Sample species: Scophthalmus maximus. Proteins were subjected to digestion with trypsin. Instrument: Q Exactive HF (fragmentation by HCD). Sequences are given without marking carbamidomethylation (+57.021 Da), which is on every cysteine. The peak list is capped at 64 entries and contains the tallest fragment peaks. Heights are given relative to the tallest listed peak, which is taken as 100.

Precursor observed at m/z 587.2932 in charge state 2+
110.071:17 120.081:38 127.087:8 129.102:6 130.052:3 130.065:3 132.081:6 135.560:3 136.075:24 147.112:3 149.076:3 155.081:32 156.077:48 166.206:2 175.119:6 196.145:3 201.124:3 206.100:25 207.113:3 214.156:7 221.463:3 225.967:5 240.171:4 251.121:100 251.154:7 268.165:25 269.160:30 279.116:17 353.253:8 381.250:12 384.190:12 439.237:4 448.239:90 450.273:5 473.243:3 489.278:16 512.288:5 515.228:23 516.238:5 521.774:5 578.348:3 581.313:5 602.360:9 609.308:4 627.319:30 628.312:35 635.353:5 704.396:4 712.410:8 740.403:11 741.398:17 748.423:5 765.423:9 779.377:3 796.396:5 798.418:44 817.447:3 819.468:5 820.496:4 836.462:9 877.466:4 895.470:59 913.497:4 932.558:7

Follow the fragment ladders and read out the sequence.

Precursor record: m/z 587.2932 | charge 2+ | neutral mass 1172.572 Da.

Beginning at water plus a proton (19.018), read the y ions from the C-terminus:
y1 156.077: +137.059 = H
y2 269.160: +113.083 = L/I
y3 384.190: +115.030 = D
y4 515.228: +131.038 = M
y5 628.312: +113.084 = L/I
y6 741.398: +113.086 = L/I
y7 798.418: +57.020 = G
y8 895.470: +97.052 = P
What is left from the last y ion to MH+: 278.11 = tentatively D + Y, or F + M, order unknown

The steps fix [278.11]PGLLMDLH, where a mass stands for residues that they leave open. L = Leu or Ile.

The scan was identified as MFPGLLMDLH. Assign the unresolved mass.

278.11: MF, 278.109 by calculation
Whole peptide: calculated 1172.572 Da, measured 1172.572.

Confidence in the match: near certain
Peak assignments:
251.121: a2
448.239: y8++
895.470: y8
156.077: y1
798.418: y7
120.081: imm. F
628.312: y5
155.081: int(PG)
269.160: y2
627.319: int(PGLLMD)
268.165: int(PGL)
515.228: y4
741.398: y6
279.116: b2
110.071: imm. H
384.190: y3
381.250: int(PGLL)
127.087: int(PG-CO)
512.288: int(PGLLM)
521.774: y9++
439.237: y8-H2O++
877.466: y8-H2O
473.243: int(LLMD)